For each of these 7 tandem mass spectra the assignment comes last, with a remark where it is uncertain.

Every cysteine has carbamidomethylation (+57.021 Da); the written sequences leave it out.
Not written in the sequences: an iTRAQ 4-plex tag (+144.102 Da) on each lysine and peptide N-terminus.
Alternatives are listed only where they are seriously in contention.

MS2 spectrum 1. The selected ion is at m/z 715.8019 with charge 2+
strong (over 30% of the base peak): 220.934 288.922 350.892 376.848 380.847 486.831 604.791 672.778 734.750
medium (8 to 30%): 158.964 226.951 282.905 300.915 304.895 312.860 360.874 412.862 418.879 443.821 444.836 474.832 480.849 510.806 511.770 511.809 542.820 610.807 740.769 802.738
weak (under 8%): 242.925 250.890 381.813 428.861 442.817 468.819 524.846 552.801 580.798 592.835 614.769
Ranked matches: unidentified

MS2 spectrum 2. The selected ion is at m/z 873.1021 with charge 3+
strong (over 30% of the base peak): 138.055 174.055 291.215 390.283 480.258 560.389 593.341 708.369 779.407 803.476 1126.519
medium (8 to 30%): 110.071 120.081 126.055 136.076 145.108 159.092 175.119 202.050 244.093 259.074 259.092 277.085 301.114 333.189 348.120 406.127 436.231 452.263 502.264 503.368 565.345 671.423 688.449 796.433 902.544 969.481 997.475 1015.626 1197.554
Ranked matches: no reliable match

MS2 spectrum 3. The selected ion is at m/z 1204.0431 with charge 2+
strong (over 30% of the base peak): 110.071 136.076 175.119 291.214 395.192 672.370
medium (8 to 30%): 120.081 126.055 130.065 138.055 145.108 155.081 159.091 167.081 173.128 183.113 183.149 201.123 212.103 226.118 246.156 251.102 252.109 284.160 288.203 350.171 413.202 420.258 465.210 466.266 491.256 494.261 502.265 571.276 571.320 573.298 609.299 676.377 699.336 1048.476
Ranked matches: no confident match

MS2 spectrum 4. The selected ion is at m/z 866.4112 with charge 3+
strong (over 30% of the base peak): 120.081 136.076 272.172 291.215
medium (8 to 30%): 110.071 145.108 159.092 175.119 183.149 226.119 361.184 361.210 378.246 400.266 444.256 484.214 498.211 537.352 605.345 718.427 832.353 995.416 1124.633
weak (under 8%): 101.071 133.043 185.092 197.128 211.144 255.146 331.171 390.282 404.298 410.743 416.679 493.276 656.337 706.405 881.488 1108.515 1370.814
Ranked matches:
#1 EHFCNYIYLWEEIYDSK (90%)
Modified residues: only the fixed ones
Intensity explained: 42%
Cleavages seen: 6 of 16
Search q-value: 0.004
Protein match: Dynein axonemal heavy chain 12 (Dnah12, Q3V0Q1)
Location: 2405-2421
Peak assignments: 110.07 = imm H, 120.08 = imm F, 133.04 = imm C(cam), 136.08 = imm Y, 145.11 = cleaved tag, 159.09 = imm W, 291.22 = y1, 378.25 = y2, 416.68 = b5(2+), 493.28 = y3, 498.21 = b6(2+), 656.34 = y4, 832.35 = b5, 995.42 = b6

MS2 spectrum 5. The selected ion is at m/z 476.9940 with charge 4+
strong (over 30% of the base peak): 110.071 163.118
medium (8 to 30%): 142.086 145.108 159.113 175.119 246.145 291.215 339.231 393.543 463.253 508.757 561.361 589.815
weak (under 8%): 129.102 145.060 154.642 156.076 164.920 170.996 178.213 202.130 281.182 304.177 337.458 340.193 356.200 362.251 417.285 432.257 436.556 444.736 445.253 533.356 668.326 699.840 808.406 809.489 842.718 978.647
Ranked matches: no peptide assigned

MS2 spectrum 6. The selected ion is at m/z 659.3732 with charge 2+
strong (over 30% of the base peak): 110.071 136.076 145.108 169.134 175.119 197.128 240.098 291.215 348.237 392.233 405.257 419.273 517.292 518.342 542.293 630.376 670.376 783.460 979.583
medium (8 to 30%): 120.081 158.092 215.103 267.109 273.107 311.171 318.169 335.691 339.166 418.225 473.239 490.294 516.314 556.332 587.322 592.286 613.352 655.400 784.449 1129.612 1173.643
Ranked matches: no peptide assigned

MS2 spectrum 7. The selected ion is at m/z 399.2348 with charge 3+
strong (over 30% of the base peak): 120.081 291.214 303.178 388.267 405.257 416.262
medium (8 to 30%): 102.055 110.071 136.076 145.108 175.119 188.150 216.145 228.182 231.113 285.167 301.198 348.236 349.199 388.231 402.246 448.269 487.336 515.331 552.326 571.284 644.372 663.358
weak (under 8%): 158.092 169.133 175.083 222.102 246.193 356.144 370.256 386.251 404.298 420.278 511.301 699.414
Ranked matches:
#1 ASLVEFNK (98%)
Modified residues: only the fixed ones
Intensity explained: 71%
Cleavages seen: 7 of 7
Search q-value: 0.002
Protein match: WD repeat-containing protein 64 (Wdr64, Q9D565)
Location: 20-27
Peak assignments: 102.06 = imm E, 120.08 = imm F, 145.11 = cleaved tag, 188.15 = a1, 216.15 = b1, 285.17 = b2-H2O, 291.21 = y1, 303.18 = b2, 388.23 = y2-NH3, 388.27 = a3, 405.26 = y2, 416.26 = b3, 487.34 = a4, 515.33 = b4, 552.33 = y3, 644.37 = b5, 663.36 = y4-H2O

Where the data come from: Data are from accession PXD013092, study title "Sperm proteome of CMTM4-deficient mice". Derived from Mus musculus. The sample: material: sperm; itraq mix: Cmtm4 knockout and wild type. Digestion protease: trypsin. Acquisition was done on Q Exactive.